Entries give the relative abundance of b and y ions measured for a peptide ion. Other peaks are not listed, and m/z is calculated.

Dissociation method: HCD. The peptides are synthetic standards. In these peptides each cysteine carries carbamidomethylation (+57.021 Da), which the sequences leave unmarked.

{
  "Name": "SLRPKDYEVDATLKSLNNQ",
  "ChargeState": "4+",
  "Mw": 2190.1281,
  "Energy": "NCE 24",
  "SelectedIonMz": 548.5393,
  "mz_array": [147.076, 201.123, 261.119, 349.203, 357.224, 375.162, 401.872, 425.551, 430.735, 459.233, 495.256, 539.626, 544.790, 568.637, 582.372, 602.304, 606.332, 637.822, 644.346, 666.344, 682.360, 688.346, 697.399, 703.373, 744.888, 808.936, 816.457, 860.462, 908.994, 966.015, 989.505],
  "intensity_array": [54, 6, 13, 2, 11, 3, 9, 3, 2, 6, 16, 4, 42, 11, 2, 55, 21, 63, 39, 2, 51, 100, 5, 9, 24, 6, 3, 2, 5, 7, 2],
  "assignment": ["y1", "b2", "y2", "b6²⁺", "b3", "y3", "b10³⁺", "b11³⁺", "b7²⁺", "b12³⁺", "b8²⁺", "b14³⁺", "b9²⁺", "b15³⁺", "b5", "b10²⁺", "b16³⁺", "b11²⁺", "b17³⁺", "y12²⁺", "b18³⁺", "b12²⁺", "b6", "y6", "b13²⁺", "b14²⁺", "y7", "b7", "b16²⁺", "b17²⁺", "b8"]
}

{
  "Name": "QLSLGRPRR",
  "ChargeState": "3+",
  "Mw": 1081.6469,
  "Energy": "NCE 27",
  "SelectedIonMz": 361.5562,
  "mz_array": [175.119, 214.640, 242.150, 321.201, 377.743, 421.259, 428.273, 454.775, 477.801],
  "intensity_array": [42, 4, 4, 14, 11, 100, 6, 3, 24],
  "assignment": ["y1", "y3²⁺", "b2", "y5²⁺", "y6²⁺", "y7²⁺", "y3", "b8²⁺", "y8²⁺"]
}

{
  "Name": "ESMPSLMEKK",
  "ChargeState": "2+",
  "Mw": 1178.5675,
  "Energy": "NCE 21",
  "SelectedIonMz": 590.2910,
  "mz_array": [147.113, 217.082, 275.208, 348.122, 404.250, 416.733, 482.254, 525.770, 535.291, 648.375, 735.407, 832.460, 905.374, 963.500, 1033.469],
  "intensity_array": [11, 17, 18, 9, 3, 37, 35, 19, 7, 3, 10, 100, 2, 9, 3],
  "assignment": ["y1", "b2", "y2", "b3", "y3", "y7²⁺", "y8²⁺", "y9²⁺", "y4", "y5", "y6", "y7", "b8", "y8", "b9"]
}

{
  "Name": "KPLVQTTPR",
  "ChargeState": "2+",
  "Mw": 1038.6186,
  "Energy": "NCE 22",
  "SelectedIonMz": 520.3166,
  "mz_array": [226.155, 272.172, 339.239, 373.219, 438.307, 456.269, 474.267, 566.366, 602.326, 667.414, 701.394, 768.461, 814.478, 911.531],
  "intensity_array": [16, 5, 6, 3, 15, 100, 7, 4, 20, 4, 19, 3, 26, 40],
  "assignment": ["b2", "y2", "b3", "y3", "b4", "y8²⁺", "y4", "b5", "y5", "b6", "y6", "b7", "y7", "y8"]
}

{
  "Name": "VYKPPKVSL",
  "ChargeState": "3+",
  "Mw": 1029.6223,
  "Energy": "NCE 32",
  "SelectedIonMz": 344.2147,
  "mz_array": [132.102, 219.134, 263.139, 293.173, 318.202, 320.705, 384.753, 446.297, 488.287, 543.350, 640.403, 713.434, 768.498],
  "intensity_array": [6, 6, 1, 1, 1, 11, 2, 6, 1, 24, 100, 1, 1],
  "assignment": ["y1", "y2", "b2", "b5²⁺", "y3", "y6²⁺", "y7²⁺", "y4", "b4", "y5", "y6", "b6", "y7"]
}

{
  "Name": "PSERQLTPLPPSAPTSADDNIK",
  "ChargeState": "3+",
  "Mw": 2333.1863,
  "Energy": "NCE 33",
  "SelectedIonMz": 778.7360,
  "mz_array": [147.113, 185.092, 260.197, 356.193, 374.240, 406.717, 455.243, 470.236, 480.735, 489.267, 511.785, 560.311, 608.296, 656.823, 711.378, 762.363, 812.415, 812.426, 863.411, 960.463, 1022.563, 1031.500, 1118.532, 1215.585, 1312.638],
  "intensity_array": [14, 8, 3, 6, 6, 18, 22, 6, 8, 9, 4, 7, 15, 100, 8, 9, 25, 25, 7, 40, 87, 7, 16, 27, 18],
  "assignment": ["y1", "b2", "y2", "b6²⁺", "y3", "b7²⁺", "b8²⁺", "b4", "y9²⁺", "y4", "b9²⁺", "b10²⁺", "y12²⁺", "y13²⁺", "b6", "y7", "y16²⁺", "b7", "y8", "y9", "b9", "y10", "y11", "y12", "y13"]
}

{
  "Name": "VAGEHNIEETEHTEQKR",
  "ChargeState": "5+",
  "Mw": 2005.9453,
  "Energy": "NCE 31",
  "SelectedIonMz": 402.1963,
  "mz_array": [171.113, 175.119, 228.134, 303.214, 331.185, 357.177, 399.714, 431.272, 464.236, 494.236, 514.760, 550.933, 560.315, 579.281, 605.273, 612.954, 643.802, 661.363, 700.344, 757.366, 798.422, 927.464, 1028.512],
  "intensity_array": [20, 58, 5, 11, 9, 6, 84, 26, 21, 8, 75, 45, 36, 71, 7, 64, 71, 100, 15, 28, 39, 9, 7],
  "assignment": ["b2", "y1", "b3", "y2", "y5²⁺", "b4", "y6²⁺", "y3", "y7²⁺", "b5", "y8²⁺", "y13³⁺", "y4", "y9²⁺", "b11²⁺", "y15³⁺", "y10²⁺", "y5", "y11²⁺", "y12²⁺", "y6", "y7", "y8"]
}

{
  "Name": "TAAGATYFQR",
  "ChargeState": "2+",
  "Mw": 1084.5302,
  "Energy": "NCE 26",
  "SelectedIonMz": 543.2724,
  "mz_array": [173.092, 175.119, 244.129, 301.151, 303.178, 357.682, 372.188, 393.201, 421.711, 450.246, 457.230, 473.235, 492.749, 613.309, 714.357, 785.394, 842.416, 913.453, 984.490],
  "intensity_array": [72, 13, 22, 10, 4, 1, 9, 3, 2, 13, 13, 2, 4, 27, 55, 21, 75, 100, 5],
  "assignment": ["b2", "y1", "b3", "b4", "y2", "y5²⁺", "b5", "y6²⁺", "y7²⁺", "y3", "y8²⁺", "b6", "y9²⁺", "y4", "y5", "y6", "y7", "y8", "y9"]
}

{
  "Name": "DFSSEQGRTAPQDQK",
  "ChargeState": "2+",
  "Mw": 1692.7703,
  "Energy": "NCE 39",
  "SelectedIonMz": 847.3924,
  "mz_array": [147.113, 263.103, 275.171, 350.135, 390.198, 615.310, 1008.438, 1079.475, 1304.587, 1419.614],
  "intensity_array": [56, 100, 49, 25, 39, 54, 34, 39, 30, 60],
  "assignment": ["y1", "b2", "y2", "b3", "y3", "y5", "b9", "b10", "b12", "b13"]
}

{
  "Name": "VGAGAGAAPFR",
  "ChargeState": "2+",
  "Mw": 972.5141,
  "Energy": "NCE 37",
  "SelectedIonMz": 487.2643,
  "mz_array": [157.097, 175.119, 228.134, 281.161, 285.156, 309.672, 322.187, 345.190, 356.193, 413.214, 419.240, 484.251, 490.277, 555.289, 561.314, 618.336, 689.373, 746.394, 799.410, 817.432, 874.453],
  "intensity_array": [68, 20, 9, 1, 6, 1, 2, 1, 1, 1, 38, 1, 33, 1, 20, 100, 25, 54, 1, 16, 46],
  "assignment": ["b2", "y1", "b3", "y5²⁺", "b4", "y6²⁺", "y2", "y7²⁺", "b5", "b6", "y3", "b7", "y4", "b8", "y5", "y6", "y7", "y8", "b10", "y9", "y10"]
}